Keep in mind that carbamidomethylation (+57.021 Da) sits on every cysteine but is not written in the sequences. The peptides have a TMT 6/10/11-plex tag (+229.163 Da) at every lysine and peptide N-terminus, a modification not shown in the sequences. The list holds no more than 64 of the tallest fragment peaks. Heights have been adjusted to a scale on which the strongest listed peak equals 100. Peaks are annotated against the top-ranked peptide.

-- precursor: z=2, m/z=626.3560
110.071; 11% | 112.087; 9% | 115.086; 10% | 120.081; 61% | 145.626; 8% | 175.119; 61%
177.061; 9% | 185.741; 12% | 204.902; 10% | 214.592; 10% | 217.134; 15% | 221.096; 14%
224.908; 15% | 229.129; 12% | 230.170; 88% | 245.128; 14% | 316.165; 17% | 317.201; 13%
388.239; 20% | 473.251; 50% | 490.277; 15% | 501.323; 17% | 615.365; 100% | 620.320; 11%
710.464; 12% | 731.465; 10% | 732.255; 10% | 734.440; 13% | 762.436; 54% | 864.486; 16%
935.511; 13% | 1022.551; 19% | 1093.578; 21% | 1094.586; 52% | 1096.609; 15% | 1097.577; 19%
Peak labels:
615.365	b4
230.170	cleaved tag
120.081	imm. F
175.119	y1
762.436	b5
473.251	y4-NH3
388.239	b2
316.165	internal PFA
501.323	b3
490.277	y4
217.134	internal FP-CO
245.128	internal FP
734.440	a5
317.201	b1
935.511	y8
229.129	y2-NH3
620.320	y5-NH3
112.087	imm. R-NH3
Possible peptides:
1) SALNFPFAR, very strong, 99%
Molecular formula: C56[13C]4H91N14[15N]O14
Theoretical neutral mass: 1250.6974 Da
Precursor error: +0.0 ppm
Share of listed intensity explained: 68%
Bonds covered: 6 of 8
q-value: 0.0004
Protein's organism: Homo sapiens
Neutral mass: 1250.697 Da
Order taken from the database: P6-A8

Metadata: Organism of origin: Homo sapiens. The sample: material: lysate mix of HEK293, K-562, HepG2 cells and placenta; method: kinobeads pull-down, TMT labelled. Proteins were proteolysed with trypsin.